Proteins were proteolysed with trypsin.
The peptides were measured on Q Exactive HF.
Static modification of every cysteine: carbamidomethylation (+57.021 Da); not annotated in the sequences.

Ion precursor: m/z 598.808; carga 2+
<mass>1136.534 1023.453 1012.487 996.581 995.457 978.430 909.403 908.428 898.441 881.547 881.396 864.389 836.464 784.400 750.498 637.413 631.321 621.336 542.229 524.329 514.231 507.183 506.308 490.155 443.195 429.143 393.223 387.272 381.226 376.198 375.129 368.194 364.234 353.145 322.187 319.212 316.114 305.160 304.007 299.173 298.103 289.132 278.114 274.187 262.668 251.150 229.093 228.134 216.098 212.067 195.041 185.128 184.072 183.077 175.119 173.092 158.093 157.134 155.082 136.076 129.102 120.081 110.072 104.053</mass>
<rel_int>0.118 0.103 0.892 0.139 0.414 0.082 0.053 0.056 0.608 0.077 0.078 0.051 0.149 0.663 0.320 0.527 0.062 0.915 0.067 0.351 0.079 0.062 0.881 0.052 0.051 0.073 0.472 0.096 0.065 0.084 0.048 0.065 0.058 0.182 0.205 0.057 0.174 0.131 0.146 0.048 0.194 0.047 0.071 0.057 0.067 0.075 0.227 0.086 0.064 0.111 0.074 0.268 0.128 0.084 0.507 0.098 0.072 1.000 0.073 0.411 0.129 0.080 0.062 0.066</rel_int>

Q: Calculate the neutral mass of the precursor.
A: The expression (m/z − 1.00728) × 2 evaluates to 1195.601 Da.

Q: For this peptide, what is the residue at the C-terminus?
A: Residue: arginine (R).

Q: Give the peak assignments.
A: {"y1": 175.119, "y2": 322.187, "y3": 393.223, "y4": 506.308, "y5": 621.336, "y6": 784.400, "y7": 898.441, "y8": 1012.487, "b2": 185.128, "b3": 299.173, "y1-NH3": 158.093, "y2-NH3": 305.160, "y3-NH3": 376.198, "y8-NH3": 995.457, "a2": 157.134, "internal LN": 228.134, "internal NN": 229.093, "internal NY": 278.114, "internal NNYD": 507.183, "imm F": 120.081, "imm Y": 136.076}

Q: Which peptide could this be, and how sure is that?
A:
#1 ALNNYDIAFR (high, 99%)